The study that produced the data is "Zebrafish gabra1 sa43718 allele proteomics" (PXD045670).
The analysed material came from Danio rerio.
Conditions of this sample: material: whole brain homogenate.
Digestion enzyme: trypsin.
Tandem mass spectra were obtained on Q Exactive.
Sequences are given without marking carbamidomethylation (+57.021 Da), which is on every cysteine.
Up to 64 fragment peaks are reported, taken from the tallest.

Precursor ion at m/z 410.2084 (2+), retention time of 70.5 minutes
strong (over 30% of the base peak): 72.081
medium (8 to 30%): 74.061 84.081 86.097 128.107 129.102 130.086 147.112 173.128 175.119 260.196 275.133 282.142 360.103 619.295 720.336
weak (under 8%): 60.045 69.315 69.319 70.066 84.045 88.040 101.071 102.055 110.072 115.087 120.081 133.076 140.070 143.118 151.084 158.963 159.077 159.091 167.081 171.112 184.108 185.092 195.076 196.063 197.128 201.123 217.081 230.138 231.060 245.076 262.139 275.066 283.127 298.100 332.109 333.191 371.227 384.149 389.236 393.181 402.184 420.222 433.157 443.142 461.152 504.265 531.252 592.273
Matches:
1. VTDDEIK (firm, 99%)
Modifications: none | Calculated mass: 818.4022 Da | Mass error: +0.1 ppm | Explained intensity: 63% | Bonds covered: 6 of 6 | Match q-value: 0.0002 | From protein: SH3 domain containing GRB2 like 2b, endophilin A1 (sh3gl2b, A0AB13A3G1) | Residues: 178-184 | Precursor neutral mass: 818.402 Da
Annotation:
ion	m/z
immonium V	72.08
immonium T	74.06
immonium E-H2O	84.05
immonium K-NH3	84.08
immonium L/I	86.10
immonium D	88.04
immonium E	102.06
y1-H2O	129.10
y1-NH3	130.09
y1	147.11
a2	173.13
b2	201.12
int(TD)	217.08
int(DD)	231.06
int(DE)	245.08
y2	260.20
int(TDD)	332.11
int(DDE)	360.10
y3-H2O	371.23
y3	389.24
int(TDDE)	461.15
y4	504.27
y5	619.30
y6	720.34